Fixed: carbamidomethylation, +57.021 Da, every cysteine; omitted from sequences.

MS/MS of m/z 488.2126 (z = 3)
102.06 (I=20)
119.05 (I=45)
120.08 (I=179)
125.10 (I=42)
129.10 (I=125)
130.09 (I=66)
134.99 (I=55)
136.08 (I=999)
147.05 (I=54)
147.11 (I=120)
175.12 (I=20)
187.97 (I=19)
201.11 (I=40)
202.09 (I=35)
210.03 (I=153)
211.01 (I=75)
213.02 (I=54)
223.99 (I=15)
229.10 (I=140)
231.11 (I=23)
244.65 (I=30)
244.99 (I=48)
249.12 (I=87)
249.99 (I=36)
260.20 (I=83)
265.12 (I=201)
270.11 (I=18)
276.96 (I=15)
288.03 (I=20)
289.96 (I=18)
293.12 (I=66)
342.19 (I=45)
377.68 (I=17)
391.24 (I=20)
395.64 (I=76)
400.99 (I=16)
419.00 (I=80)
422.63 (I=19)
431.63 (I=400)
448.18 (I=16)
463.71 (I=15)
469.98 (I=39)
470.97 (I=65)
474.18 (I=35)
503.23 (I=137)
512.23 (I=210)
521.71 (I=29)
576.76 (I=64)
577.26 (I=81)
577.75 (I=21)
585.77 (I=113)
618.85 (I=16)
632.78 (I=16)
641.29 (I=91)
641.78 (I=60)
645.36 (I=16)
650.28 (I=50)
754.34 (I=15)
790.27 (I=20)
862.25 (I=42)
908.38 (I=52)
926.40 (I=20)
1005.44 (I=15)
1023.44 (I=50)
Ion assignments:
| m/z | ion |
|---|---|
| 102.06 | immonium E |
| 120.08 | immonium F |
| 129.10 | y1-H2O |
| 130.09 | y1-NH3 |
| 136.08 | immonium Y |
| 147.11 | y1 |
| 201.11 | int. PM-CO |
| 229.10 | int. PM |
| 244.65 | y4^2 |
| 260.20 | y2 |
| 265.12 | a2 |
| 270.11 | int. PGD |
| 293.12 | b2 |
| 342.19 | int. IPM |
| 377.68 | y6^2 |
| 391.24 | y3 |
| 463.71 | y8^2 |
| 503.23 | y9-H2O^2 |
| 512.23 | y9^2 |
| 576.76 | y10-H2O^2 |
| 577.26 | y10-NH3^2 |
| 585.77 | y10^2 |
| 641.29 | y11-H2O^2 |
| 641.78 | y11-NH3^2 |
| 650.28 | y11^2 |
| 754.34 | y6 |
| 862.25 | b7 |
| 908.38 | y8-H2O |
| 926.40 | y8 |
| 1005.44 | y9-H2O |
| 1023.44 | y9 |
Assignment: YEFPGDDIPMIK and a calcium ion in place of two protons (+37.947 Da), position not fixed by the fragments
Confidence: fairly high
Lower-ranked matches: none close
Neutral mass: 1461.616 Da

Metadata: Proteins were cut into peptides with trypsin. The instrument was Q Exactive.